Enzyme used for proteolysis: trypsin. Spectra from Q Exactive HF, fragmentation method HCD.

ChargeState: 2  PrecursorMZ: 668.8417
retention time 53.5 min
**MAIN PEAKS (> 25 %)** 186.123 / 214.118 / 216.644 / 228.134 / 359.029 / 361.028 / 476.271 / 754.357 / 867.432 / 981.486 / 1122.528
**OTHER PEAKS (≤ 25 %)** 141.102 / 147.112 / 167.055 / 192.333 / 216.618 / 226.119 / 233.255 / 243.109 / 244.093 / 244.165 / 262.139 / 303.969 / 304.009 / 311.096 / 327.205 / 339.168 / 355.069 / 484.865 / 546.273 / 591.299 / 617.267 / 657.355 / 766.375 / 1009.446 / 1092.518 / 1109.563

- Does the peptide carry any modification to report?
  No reportable modification.

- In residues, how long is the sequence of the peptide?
  The peptide has 11 residues.

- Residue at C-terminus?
  Lysine (K)

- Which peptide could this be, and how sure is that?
  INQNLYDTLDK
Conf.: almost certain, 99%

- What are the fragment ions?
  147.11 = y1; 228.13 = b2; 262.14 = y2; 339.17 = b3-NH3; 476.27 = y4; 546.27 = y9-H2O++; 591.30 = y5; 754.36 = y6; 867.43 = y7; 981.49 = y8; 1092.52 = y9-NH3; 1109.56 = y9

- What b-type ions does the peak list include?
  b2.

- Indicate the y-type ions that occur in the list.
  y1, y2, y4, y5, y6, y7, y8 and y9.

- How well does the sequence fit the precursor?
  By calculation the m/z is 668.8408, which means an error of +1.3 ppm.

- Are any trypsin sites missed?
  Zero.